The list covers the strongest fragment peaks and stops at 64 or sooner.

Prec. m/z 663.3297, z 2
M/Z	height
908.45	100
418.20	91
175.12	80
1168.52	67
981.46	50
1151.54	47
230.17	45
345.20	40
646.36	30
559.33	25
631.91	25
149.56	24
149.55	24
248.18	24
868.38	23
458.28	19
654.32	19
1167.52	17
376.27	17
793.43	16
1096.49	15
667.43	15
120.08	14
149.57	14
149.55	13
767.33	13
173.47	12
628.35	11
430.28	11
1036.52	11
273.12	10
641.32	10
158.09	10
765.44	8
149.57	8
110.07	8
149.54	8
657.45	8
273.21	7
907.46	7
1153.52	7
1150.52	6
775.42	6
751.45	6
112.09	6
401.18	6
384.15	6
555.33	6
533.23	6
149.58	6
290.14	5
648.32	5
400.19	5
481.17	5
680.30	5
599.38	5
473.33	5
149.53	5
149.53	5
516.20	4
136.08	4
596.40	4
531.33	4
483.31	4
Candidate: [TMT6plex]-DLTSFDQDR (confidence 99%)
Formula: C53[13C]4H89N14[15N]O21
Theoretical neutral mass: 1324.6462 Da
Mass error: -1.0 ppm
Share of listed intensity explained: 63%
Backbone bonds with an ion: 8 of 8
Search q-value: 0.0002
From protein: Protein kinase domain-containing protein (CTHT_0036940, G0S7N3)
Protein positions: 135-143
Measured neutral mass: 1324.645 Da
Residues the ladder does not order: none
What each peak is: y1 at 175.12, y2 at 290.14, y3 at 418.20, y4 at 533.23, y5 at 680.30, y6 at 767.33, y7 at 868.38, y8 at 981.46, b1 at 345.20, b2 at 458.28, b3 at 559.33, b4 at 646.36, b5 at 793.43, b6 at 908.45, b7 at 1036.52, b8 at 1151.54, y1-NH3 at 158.09, y2-NH3 at 273.12, y3-H2O at 400.19, y3-NH3 at 401.18, y4-NH3 at 516.20, b4-H2O at 628.35, b5-H2O at 775.42, a2 at 430.28, a3 at 531.33, prec-H2O++ at 654.32, imm. R-NH3 at 112.09, imm. F at 120.08, tag ion at 230.17

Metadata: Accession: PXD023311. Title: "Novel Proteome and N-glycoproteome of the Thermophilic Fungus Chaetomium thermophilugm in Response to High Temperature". Organism of origin: Thermochaetoides thermophila. Conditions of this sample: strain: CGMCC 3.17990; material: mycelium; medium: CCM medium; time: 3 days growth; temperature: 30, 50 and 55 °C mixed in one TMT set; fraction: 3. Peptides were produced with trypsin as the protease. Precursors were fragmented using HCD; instrument: Q Exactive Plus.